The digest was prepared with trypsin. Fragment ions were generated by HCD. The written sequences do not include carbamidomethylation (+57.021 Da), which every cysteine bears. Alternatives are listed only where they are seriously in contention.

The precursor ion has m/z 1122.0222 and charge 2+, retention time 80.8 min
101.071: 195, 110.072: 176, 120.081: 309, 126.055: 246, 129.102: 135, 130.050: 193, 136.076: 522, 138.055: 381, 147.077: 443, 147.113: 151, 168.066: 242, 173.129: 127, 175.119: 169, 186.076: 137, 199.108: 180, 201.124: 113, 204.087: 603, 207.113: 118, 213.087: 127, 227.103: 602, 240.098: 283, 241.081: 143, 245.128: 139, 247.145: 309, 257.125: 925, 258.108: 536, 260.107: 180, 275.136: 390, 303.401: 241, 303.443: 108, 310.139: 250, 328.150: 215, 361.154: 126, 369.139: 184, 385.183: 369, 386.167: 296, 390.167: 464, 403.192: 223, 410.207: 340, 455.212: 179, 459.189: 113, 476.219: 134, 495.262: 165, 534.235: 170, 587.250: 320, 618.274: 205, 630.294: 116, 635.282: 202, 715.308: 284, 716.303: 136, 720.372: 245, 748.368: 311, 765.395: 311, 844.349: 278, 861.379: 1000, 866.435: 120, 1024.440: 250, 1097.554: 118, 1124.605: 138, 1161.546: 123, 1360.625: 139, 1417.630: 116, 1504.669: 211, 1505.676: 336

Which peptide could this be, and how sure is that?
VFYLAGNPDIEYPETMQQQ
ID confidence: 99%
Alternatives: n/a

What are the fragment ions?
* 861.379 = y7
* 257.125 = y2-H2O
* 258.108 = y2-NH3
* 136.076 = Imm-Y
* 390.167 = internal EYP
* 147.077 = y1
* 275.136 = y2
* 385.183 = y3-H2O
* 410.207 = b3
* 587.250 = internal PETMQ
* 748.368 = b7-NH3
* 765.395 = b7
* 247.145 = b2
* 120.081 = Imm-F
* 386.167 = y3-NH3
* 715.308 = internal PETMQQ
* 844.349 = y7-NH3
* 1024.440 = y8
* 310.139 = internal PET-H2O
* 403.192 = y3
* 328.150 = internal PET
* 618.274 = internal PDIEY
* 635.282 = y5
* 101.071 = Imm-Q
* 130.050 = y1-NH3
* 455.212 = internal PDIE
* 534.235 = y4
* 495.262 = internal FYLA
* 361.154 = internal TMQ
* 459.189 = internal PETM

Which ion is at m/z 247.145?
The ion b2 gives the peak at m/z 247.145; it corresponds to the first 2 residues (VF), charge 1+.

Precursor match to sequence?
The calculated m/z is 1122.0199, so the error is +2.1 ppm.

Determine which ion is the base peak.
What appears at m/z 861.379 is y7, namely the last 7 residues (PETMQQQ), charge 1+.

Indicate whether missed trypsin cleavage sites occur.
None present.